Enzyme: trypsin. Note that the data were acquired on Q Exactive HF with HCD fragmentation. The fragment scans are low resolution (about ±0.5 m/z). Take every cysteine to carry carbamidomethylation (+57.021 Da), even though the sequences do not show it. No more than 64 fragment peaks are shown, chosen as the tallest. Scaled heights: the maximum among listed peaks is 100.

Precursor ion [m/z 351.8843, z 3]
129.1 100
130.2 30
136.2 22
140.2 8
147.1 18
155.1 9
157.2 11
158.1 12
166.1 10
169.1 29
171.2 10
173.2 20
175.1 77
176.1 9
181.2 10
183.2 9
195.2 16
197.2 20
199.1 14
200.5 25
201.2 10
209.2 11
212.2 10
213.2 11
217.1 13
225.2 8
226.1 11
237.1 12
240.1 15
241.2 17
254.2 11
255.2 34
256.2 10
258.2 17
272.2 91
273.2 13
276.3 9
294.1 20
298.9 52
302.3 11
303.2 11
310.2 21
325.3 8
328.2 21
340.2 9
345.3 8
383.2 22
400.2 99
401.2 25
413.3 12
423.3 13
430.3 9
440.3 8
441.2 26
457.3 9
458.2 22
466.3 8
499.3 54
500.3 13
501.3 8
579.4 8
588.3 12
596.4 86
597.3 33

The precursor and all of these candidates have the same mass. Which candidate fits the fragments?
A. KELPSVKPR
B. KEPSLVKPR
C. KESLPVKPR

C fits best.

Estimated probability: 0.99
Ion assignments: y1 175.1, y2 272.2, y3 400.2, y4 499.3, y5 596.4, y5++ 298.9, b2 258.2, b3++ 173.2, b4 458.2, y1-NH3 158.1, y2-H2O 254.2, b2-H2O 240.1, b3-NH3 or b6++ 328.2, y3 iso1 401.2, y4 iso1 500.3, y5 iso1 597.3